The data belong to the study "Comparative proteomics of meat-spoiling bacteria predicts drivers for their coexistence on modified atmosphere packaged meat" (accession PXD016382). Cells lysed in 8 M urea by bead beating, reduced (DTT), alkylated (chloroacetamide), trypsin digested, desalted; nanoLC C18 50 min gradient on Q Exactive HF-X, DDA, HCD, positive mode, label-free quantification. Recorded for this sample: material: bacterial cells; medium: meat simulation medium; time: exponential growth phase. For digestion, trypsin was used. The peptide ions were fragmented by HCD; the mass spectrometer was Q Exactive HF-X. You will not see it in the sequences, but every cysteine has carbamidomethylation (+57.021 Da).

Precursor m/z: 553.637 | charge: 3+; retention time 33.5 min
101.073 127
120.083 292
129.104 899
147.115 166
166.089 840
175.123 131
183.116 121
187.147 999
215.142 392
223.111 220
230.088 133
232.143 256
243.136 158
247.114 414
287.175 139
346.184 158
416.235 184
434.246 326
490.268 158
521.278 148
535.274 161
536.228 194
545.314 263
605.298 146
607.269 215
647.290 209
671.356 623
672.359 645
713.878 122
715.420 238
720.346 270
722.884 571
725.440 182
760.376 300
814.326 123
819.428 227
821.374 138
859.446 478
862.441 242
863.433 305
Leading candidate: TIVRPGTLTDDGATNK (0.90)
Modifications: none
Molecular formula: C69H119N21O26
Calculated mass: 1657.8635 Da
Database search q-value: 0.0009
Organism: Brochothrix thermosphacta
Observed mass: 1657.889 Da
Termini: one end was not made by the enzyme
Order taken from the database: T1-I2, V3-T7, T9-D10, G12-N15
Fragment matches: 187.147 [a2], 129.104 [y1-H2O], 722.884 [y14^2], 215.142 [b2], 725.440 [b7], 147.115 [y1], 490.268 [y5], 605.298 [y6], 821.374 [y8], 713.878 [y14-H2O^2]